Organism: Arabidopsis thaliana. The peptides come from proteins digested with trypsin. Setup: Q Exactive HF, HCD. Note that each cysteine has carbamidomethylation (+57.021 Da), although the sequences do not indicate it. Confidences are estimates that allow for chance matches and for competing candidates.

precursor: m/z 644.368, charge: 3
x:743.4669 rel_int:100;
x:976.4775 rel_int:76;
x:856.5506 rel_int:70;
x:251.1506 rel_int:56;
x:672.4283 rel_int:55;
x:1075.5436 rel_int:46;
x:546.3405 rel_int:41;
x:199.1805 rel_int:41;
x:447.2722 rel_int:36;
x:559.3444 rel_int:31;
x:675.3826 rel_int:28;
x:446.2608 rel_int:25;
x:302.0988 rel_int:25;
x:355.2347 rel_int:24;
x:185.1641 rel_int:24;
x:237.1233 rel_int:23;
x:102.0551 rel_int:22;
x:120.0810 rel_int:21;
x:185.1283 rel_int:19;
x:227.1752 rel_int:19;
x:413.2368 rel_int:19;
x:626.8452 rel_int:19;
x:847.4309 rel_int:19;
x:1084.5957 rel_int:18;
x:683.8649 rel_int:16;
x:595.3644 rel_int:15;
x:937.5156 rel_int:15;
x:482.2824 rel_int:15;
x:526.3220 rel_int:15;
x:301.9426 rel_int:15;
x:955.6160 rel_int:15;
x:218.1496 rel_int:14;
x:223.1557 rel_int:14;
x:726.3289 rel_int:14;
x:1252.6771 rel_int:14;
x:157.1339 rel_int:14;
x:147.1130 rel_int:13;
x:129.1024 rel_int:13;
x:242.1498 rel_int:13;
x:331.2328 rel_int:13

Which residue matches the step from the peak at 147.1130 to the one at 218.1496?
The gap equals 71.0366 and corresponds to alanine (A), which has a residue mass of 71.0371.

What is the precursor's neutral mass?
1930.082 Da, calculated as (m/z − 1.00728) × 3.

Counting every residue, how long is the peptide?
Length: 18 residues.

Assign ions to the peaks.
147.1130 = y1 +K, 218.1496 = y2 +A, 331.2328 = y3 +I, 446.2608 = y4 +D, 559.3444 = y5 +L, 672.4283 = y6 +L, 743.4669 = y7 +A, 856.5506 = y8 +I, 955.6160 = y9 +V, 251.1506 = b2 +HL, 447.2722 = b4 +PV, 546.3405 = b5 +V, 675.3826 = b6 +E, 847.4309 = b8 +N(deam)G, 976.4775 = b9 +E, 1075.5436 = b10 +V, 129.1024 = y1-H2O, 223.1557 = a2, 157.1339 = int(IA-CO), 185.1283 = int(IA), 199.1805 = int(LL-CO), 227.1752 = int(LL), 302.0988 = int(EN(deam)G), 413.2368 = int(EVIA), 102.0551 = imm E

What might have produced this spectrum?
HLPVVEN(deam)GEVIALLDIAK (confidence 95%)

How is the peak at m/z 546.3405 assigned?
The peak at m/z 546.3405 is b5: the first 5 residues (HLPVV), charge 1+.